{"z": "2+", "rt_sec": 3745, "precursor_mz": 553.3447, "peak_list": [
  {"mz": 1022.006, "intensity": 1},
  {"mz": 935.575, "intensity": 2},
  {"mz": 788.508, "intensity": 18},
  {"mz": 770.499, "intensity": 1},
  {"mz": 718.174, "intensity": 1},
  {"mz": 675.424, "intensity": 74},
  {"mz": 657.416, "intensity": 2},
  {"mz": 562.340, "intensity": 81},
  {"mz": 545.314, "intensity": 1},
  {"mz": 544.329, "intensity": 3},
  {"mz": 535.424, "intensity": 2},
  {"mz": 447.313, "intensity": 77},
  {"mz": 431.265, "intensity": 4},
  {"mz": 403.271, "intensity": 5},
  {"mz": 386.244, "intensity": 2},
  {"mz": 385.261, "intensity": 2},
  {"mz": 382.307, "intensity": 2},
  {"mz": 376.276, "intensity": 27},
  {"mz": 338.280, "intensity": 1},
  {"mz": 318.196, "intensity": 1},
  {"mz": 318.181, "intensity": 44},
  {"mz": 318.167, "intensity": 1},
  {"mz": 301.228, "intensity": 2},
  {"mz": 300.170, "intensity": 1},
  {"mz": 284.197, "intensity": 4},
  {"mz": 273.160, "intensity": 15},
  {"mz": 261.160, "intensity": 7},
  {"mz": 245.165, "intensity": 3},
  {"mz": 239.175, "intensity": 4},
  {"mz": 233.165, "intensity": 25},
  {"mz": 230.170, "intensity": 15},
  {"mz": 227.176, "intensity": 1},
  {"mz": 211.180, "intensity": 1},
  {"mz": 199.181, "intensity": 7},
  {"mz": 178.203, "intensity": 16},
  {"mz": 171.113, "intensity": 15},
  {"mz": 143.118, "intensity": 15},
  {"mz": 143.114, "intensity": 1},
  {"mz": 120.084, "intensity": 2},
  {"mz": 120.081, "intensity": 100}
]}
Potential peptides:
  GLFIIDAK(tmt) 0.99
Chemical formula: C50[13C]4H89N10[15N]O13
Monoisotopic mass: 1104.6746 Da
Precursor error: +0.2 ppm
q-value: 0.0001
Taxon: Mus musculus
Residues whose order the peaks leave open: G1-L2
Ions assigned: y1 (376.276), y2 (447.313), y3 (562.340), y4 (675.424), y5 (788.508), y6 (935.575), b2 (171.113), b3 (318.181), b4 (431.265), y3-H2O (544.329), y3-NH3 (545.314), y4-H2O (657.416), y5-H2O (770.499), y5-NH3^2 (386.244), b3-H2O (300.170), a2 (143.118), a4 (403.271), int. II-CO (199.181), int. II (227.176), int. LF-CO (233.165), int. LF (261.160), immonium F (120.081), cleaved tag (230.170)

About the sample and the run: Sampled organism(s): Mus musculus. Conditions of this sample: run type: fraction series; material: liver; genotype: Hlcs floxed; time: 24 h fasted; tmt mix: eGFP-injected control and iCre-injected Hlcs liver knockout; fraction: 5. Peptides were produced with trypsin as the protease. MS/MS on Orbitrap Fusion Lumos, fragmentation by HCD.